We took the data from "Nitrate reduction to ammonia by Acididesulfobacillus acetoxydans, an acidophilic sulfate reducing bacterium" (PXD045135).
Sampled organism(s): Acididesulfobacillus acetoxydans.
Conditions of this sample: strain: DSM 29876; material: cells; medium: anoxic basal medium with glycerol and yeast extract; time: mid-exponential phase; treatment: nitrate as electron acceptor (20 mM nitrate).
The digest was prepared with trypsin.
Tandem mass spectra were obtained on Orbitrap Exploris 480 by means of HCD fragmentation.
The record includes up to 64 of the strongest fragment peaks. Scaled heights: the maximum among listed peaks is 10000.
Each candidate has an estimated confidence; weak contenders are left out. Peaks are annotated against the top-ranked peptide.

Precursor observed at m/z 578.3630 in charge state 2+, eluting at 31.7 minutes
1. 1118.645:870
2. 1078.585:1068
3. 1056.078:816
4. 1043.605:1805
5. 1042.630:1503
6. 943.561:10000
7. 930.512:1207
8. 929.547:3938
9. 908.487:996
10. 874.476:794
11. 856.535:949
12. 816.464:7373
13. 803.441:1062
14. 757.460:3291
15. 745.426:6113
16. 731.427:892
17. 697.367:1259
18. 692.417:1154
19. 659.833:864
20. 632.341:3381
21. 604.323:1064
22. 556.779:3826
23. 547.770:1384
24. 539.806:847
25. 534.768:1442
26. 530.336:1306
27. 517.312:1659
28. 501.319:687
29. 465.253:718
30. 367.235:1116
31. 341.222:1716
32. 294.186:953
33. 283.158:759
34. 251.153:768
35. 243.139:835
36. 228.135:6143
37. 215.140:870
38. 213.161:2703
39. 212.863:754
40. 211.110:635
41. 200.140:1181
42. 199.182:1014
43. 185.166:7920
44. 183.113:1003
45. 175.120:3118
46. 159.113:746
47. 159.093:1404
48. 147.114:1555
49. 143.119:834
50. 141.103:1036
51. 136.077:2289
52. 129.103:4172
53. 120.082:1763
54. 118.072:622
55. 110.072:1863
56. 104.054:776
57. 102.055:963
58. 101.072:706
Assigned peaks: 175.120 (y1+) | 530.336 (y4+) | 757.460 (y6+) | 856.535 (y7+) | 943.561 (y8+) | 1042.630 (y9+) | 213.161 (b2+) | 185.166 (a2+) | 102.055 (imm. E)
Match: IVSVNLLLER (prob. 99%)
Mods: none
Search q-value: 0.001
Order not fixed by the main ion series: N5-L6, L7-E9
Likely co-fragmented peptide: LNLALDALTGR, 2+, precursor 578.84. Ions: 228.135 (b2+) | 341.222 (b3+) | 517.312 (y5+) | 632.341 (y6+) | 745.426 (y7+) | 816.464 (y8+) | 929.547 (y9+)